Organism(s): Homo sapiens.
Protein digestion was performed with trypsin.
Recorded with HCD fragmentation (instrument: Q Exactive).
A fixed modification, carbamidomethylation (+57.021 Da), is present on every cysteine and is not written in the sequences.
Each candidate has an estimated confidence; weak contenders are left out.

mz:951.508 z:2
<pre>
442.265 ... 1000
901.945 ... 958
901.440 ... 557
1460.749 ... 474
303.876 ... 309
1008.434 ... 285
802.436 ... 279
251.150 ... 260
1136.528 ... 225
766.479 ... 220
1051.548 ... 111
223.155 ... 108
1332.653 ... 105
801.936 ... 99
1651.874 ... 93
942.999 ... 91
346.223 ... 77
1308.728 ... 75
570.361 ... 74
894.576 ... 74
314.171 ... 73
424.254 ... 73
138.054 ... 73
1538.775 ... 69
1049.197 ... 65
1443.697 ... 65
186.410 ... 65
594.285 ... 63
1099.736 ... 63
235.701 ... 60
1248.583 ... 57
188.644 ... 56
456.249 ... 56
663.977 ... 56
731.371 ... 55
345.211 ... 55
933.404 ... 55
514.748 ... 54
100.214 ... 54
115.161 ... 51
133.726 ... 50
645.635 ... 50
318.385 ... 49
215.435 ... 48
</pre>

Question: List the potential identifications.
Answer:
1) HLLDDNGQDKPVKPPTK: 99%

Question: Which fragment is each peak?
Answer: y3 345.211 | y4 442.265 | y5 570.361 | y7 766.479 | y8 894.576 | y12 1308.728 | y14 1538.775 | y15 1651.874 | b2 251.150 | b5 594.285 | b9 1008.434 | b10 1136.528 | b12 1332.653 | b13 1460.749 | y4-18 424.254 | b3-18 346.223 | a2 223.155 | parent-17^2+ 942.999

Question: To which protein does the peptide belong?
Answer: Calpastatin (CAST, P20810), residues 620 to 636.

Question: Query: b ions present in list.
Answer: b2, b5, b9, b10, b12 and b13.

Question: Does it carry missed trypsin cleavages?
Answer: No, none.

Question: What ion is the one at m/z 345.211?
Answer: The peak at m/z 345.211 is the ion y3, which here means the last 3 residues (PTK), charge 1+.